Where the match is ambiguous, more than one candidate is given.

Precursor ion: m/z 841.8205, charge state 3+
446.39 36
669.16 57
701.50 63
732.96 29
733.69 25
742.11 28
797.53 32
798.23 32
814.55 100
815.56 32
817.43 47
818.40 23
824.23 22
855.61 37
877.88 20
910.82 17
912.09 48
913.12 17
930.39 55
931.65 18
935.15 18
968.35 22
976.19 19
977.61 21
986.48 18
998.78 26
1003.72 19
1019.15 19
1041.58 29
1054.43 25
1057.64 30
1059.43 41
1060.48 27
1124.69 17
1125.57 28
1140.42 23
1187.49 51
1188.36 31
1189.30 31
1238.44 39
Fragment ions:
y7 701.50
y8 814.55
y10 1041.58
y11 1140.42
y13^2+ 669.16
y15^2+ 797.53
y17^2+ 910.82
y18^2+ 968.35
y19^2+ 1003.72
b7 817.43
b8 930.39
b9 1059.43
b10 1187.49
b13^2+ 742.11
b15^2+ 855.61
b16^2+ 912.09
b19^2+ 1054.43
y14^2+ or b13-H2O^2+ 732.96
y8 13C 815.56
b7 13C 818.40
b9 13C 1060.48
b10 13C 1188.36
Assignment: IYQLADLLEQPVVNILDGLGIVK
Confidence: 99%
Modifications: none
Molecular formula: C117H195N27O34
Monoisotopic mass: 2522.4360 Da
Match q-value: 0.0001

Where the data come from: The study's record names Bathymodiolus thermophilus and Bathymodiolus azoricus. Conditions of this sample: material: gill tissue. The proteins had been digested by trypsin. Fragments were measured at unit resolution, so match them within 0.5 m/z.